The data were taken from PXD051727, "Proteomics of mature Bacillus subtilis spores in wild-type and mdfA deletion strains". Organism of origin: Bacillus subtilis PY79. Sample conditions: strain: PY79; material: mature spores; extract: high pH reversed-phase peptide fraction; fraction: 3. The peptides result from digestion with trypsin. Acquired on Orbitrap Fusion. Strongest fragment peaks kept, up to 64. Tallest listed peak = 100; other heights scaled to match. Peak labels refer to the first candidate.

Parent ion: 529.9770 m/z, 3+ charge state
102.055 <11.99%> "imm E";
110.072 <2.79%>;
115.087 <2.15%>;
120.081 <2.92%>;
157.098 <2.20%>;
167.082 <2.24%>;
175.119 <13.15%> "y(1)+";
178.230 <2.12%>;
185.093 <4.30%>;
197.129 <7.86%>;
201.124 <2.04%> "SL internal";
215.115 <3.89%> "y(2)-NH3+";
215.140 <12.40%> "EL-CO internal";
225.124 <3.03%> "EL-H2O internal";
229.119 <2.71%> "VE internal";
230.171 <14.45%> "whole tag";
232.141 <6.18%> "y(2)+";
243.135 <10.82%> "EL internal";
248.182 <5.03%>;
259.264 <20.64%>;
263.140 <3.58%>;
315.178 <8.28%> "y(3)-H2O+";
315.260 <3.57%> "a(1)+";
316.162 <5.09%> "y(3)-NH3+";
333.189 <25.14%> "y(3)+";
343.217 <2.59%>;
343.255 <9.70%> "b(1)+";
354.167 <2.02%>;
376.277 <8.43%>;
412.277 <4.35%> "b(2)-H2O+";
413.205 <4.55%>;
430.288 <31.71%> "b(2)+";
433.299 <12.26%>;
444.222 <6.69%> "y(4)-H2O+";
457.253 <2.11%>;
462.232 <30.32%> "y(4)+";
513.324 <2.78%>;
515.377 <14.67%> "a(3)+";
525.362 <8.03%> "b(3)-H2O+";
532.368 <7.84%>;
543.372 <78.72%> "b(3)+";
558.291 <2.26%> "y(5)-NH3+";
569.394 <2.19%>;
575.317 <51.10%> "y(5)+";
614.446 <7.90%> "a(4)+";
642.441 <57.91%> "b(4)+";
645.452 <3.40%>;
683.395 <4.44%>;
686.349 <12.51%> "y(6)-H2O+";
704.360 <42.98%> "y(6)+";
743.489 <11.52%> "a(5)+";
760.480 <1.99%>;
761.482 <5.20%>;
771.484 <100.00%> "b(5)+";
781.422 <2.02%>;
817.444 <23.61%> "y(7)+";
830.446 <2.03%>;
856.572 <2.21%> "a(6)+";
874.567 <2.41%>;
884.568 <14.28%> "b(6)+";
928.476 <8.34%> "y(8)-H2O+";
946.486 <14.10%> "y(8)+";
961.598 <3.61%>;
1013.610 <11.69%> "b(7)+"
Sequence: [TMT6plex]-LSLVELELETGR
Chance of being right: 99%
Modified residues: a TMT 6/10/11-plex tag on the N-terminus
Chemical formula: C67[13C]4H123N16[15N]O23
Precursor error: +0.6 ppm
Intensity explained: 84%
Bond coverage: 11 of 11
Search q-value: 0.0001
Organism: Bacillus subtilis